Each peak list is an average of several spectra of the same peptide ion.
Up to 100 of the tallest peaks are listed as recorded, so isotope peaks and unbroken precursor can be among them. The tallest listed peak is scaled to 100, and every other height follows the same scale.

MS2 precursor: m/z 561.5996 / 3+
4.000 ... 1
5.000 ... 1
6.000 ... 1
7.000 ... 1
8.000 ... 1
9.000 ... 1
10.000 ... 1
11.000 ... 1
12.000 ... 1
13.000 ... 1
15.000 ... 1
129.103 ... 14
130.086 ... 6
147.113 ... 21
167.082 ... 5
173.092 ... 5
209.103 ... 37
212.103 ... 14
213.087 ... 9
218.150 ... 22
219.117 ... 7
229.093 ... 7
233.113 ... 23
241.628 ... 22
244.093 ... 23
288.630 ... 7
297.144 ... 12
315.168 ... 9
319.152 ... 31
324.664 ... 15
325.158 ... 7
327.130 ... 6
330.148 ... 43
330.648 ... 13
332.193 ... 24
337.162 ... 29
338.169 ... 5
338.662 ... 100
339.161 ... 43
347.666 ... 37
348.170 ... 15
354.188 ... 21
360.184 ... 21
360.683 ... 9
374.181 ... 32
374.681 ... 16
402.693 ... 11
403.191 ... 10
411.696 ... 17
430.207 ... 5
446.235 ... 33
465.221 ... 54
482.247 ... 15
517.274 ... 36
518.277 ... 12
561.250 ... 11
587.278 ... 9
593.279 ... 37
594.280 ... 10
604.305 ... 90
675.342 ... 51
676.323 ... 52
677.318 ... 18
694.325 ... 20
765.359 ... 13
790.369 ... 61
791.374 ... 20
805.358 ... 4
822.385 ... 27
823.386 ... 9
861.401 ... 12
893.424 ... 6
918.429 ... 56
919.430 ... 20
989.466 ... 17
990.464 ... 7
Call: HAQQQTAGADASANNAK
Probability correct: 99%
PTMs: none; Molecular formula: C66H107N25O27; Theoretical neutral mass: 1681.7768 Da; Matched intensity: 80%; Cleavages seen: 15 of 16; From protein: Chaperone protein DnaK (dnaK, P0A6Y8); Protein positions: 606-622; Taxon: Escherichia coli; Residues whose order the peaks leave open: H1-A2
Interpreted peaks: 147.113 = y1, 218.150 = y2, 332.193 = y3, 446.235 = y4, 517.274 = y5, 604.305 = y6, 675.342 = y7, 790.369 = y8, 861.401 = y9, 918.429 = y10, 989.466 = y11, 209.103 = b2, 337.162 = b3, 465.221 = b4, 233.113 = b4 2+, 593.279 = b5, 297.144 = b5 2+, 694.325 = b6, 347.666 = b6 2+, 765.359 = b7, 822.385 = b8, 411.696 = b8 2+, 893.424 = b9, 129.103 = y1-H2O, 130.086 = y1-NH3, 315.168 = y3-NH3, 587.278 = y6-NH3, 319.152 = b3-H2O, 288.630 = b5-NH3 2+, 338.662 = b6-H2O 2+, 374.181 = b7-H2O 2+, 805.358 = b8-NH3, 402.693 = b8-H2O 2+, 173.092 = internal TA, 229.093 = internal NN, 244.093 = internal GAD, 338.169 = b3 M+1, 339.161 = b6-H2O 2+ M+1, 348.170 = b6 2+ M+1, 374.681 = b7-H2O 2+ M+1, 403.191 = b8-H2O 2+ M+1, 518.277 = y5 M+1, 594.280 = b5 M+1, 791.374 = y8 M+1, 823.386 = b8 M+1, 919.430 = y10 M+1, 990.464 = y11 M+1

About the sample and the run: Biological source: Escherichia coli. For these spectra the fragmentation method was HCD.